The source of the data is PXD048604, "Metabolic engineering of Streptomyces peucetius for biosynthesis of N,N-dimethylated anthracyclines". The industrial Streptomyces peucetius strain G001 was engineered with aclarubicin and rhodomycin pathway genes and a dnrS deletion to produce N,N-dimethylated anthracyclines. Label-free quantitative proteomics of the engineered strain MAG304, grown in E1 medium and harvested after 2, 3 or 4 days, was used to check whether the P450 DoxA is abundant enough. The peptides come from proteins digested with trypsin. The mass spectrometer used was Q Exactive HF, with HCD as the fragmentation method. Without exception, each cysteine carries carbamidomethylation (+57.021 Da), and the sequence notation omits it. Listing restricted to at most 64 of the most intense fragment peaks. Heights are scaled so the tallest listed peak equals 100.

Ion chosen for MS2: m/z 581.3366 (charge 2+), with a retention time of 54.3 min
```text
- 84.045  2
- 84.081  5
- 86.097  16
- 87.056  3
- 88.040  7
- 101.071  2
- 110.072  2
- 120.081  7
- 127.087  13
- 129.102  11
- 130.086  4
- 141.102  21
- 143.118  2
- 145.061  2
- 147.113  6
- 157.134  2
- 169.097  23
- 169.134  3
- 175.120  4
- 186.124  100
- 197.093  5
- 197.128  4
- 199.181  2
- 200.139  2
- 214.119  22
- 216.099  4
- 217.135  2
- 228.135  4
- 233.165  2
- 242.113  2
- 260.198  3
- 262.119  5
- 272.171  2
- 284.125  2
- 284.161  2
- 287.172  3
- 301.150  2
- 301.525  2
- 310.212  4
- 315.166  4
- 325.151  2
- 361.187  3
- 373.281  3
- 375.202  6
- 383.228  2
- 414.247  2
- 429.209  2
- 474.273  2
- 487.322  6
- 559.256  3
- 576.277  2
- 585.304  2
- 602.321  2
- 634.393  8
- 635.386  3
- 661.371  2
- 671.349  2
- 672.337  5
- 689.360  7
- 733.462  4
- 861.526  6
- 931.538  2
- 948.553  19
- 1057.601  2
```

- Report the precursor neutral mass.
  1160.659 Da. Working: subtract the proton mass 1.00728 from the m/z, then multiply by 2.

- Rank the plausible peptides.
  1. NVSGAVFNLIK: 99%

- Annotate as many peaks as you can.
  147.113 y1, 260.198 y2, 373.281 y3, 487.322 y4, 634.393 y5, 733.462 y6, 861.526 y8, 948.553 y9, 214.119 b2, 301.150 b3, 429.209 b5, 129.102 y1-H2O, 130.086 y1-NH3, 197.093 b2-NH3, 284.125 b3-NH3, 87.056 a1, 186.124 a2, 145.061 internal-SG, 200.139 internal-NL-CO, 216.099 internal-SGA, 228.135 internal-NL, 262.119 internal-FN, 315.166 internal-VSGA, 361.187 internal-VFN, 375.202 internal-FNL, 474.273 internal-VFNL, 84.081 imm(K-NH3), 86.097 imm(L/I), 120.081 imm(F)

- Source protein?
  BMP family ABC transporter substrate-binding protein (OGH68_22815, A0ABY6IAH3), residues 282 to 292.

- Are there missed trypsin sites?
  No.